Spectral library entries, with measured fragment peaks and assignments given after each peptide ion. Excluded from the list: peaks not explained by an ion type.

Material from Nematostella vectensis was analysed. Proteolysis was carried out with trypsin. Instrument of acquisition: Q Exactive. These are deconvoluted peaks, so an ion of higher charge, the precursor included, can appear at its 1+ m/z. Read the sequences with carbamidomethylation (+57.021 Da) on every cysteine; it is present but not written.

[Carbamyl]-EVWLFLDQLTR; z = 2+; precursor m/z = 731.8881
120.08, 23 immonium F
145.06, 7 a1
159.09, 76 immonium W
173.06, 48 b1
175.12, 9 y1
244.13, 7 a2
258.16, 7 internal-VW-CO
272.12, 42 b2
276.17, 9 y2
286.15, 9 internal-VW
458.20, 33 b3
517.31, 14 y4
571.28, 8 b4
632.34, 10 y5
745.41, 25 y6
892.49, 100 y7
1005.57, 36 y8
P(correct): 90%

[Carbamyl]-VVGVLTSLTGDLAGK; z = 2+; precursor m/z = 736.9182
115.09, 16 a1
129.10, 7 y1-H2O
143.08, 23 b1
147.11, 1 y1
157.10, 3 internal-VG
201.12, 1 internal-SL
204.13, 14 y2
215.14, 4 internal-LT
242.15, 21 b2
256.17, 17 internal-VGV
270.18, 1 internal-GVL
274.10, 2 internal-TGD
275.17, 10 y3
299.17, 100 b3
369.25, 3 internal-VGVL
370.25, 6 y4-H2O
371.23, 2 y4-NH3
388.26, 10 y4
398.24, 51 b4
503.28, 5 y5
511.32, 11 b5
560.30, 17 y6
594.36, 3 b6-H2O
656.87, 1 y14-H2O++
661.35, 25 y7
774.44, 14 y8
794.48, 1 b8-H2O
861.47, 25 y9
944.50, 3 y10-H2O
962.52, 46 y10
1057.59, 3 y11-H2O
1075.60, 41 y11
1174.66, 2 y12
1231.69, 4 y13
P(correct): 90%

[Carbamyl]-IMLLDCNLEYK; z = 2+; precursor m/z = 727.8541
104.05, 55 immonium M
129.10, 81 a1
130.09, 7 y1-NH3
136.08, 29 immonium Y
147.11, 15 y1
157.10, 82 b1
217.14, 20 internal-ML-CO
245.13, 20 internal-ML
260.14, 6 a2
288.14, 100 b2
310.18, 23 y2
401.22, 37 b3
421.21, 6 y3-H2O
439.22, 14 y3
503.19, 14 internal-LDCN
826.37, 19 y6
941.40, 68 y7
1054.49, 67 y8
1167.56, 45 y9
1298.60, 6 y10
P(correct): 85%